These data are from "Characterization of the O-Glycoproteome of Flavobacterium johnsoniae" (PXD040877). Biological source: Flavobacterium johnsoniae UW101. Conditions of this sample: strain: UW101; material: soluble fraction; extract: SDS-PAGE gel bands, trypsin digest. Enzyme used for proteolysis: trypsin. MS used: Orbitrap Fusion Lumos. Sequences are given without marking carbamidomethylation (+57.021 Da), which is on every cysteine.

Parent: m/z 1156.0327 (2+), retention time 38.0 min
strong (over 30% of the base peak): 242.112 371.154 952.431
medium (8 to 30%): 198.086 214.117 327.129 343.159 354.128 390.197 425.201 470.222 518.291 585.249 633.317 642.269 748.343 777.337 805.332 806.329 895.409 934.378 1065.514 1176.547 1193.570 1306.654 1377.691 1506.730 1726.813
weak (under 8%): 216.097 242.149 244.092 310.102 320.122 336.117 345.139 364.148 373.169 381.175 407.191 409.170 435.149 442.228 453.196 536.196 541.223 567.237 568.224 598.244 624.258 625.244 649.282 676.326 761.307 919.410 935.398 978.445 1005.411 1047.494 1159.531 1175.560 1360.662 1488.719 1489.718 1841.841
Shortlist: {"[+26.0157]-TNEVDGYEALQLGFDDKNEK": 0.80}
Ion assignments: a2 (214.117), internal NE-CO (216.097), b2 (242.112), internal LQ (242.149), internal NE (244.092), internal GFD (320.122), internal DGY (336.117), a3 (343.159), b3-NH3 (354.128), internal YEA (364.148), b3 (371.154), y3-NH3 (373.169), y3 (390.197), internal GFDD (435.149), a4 (442.228), b4-NH3 (453.196), b4 (470.222), y4 (518.291), b5-H2O (567.237), b5-NH3 (568.224), b5 (585.249), b6-H2O (624.258), b6-NH3 (625.244), y5 (633.317), b6 (642.269), y6 (748.343), a7 (777.337), b7 (805.332), y7 (895.409), b8 (934.378), y8-NH3 (935.398), y8 (952.431), b9 (1005.411), y9 (1065.514), y10-H2O (1175.560), y10-NH3 (1176.547), y10 (1193.570), y11 (1306.654), y12-NH3 (1360.662), y12 (1377.691), y13-H2O (1488.719), y13-NH3 (1489.718), y13 (1506.730), y15 (1726.813), y16 (1841.841)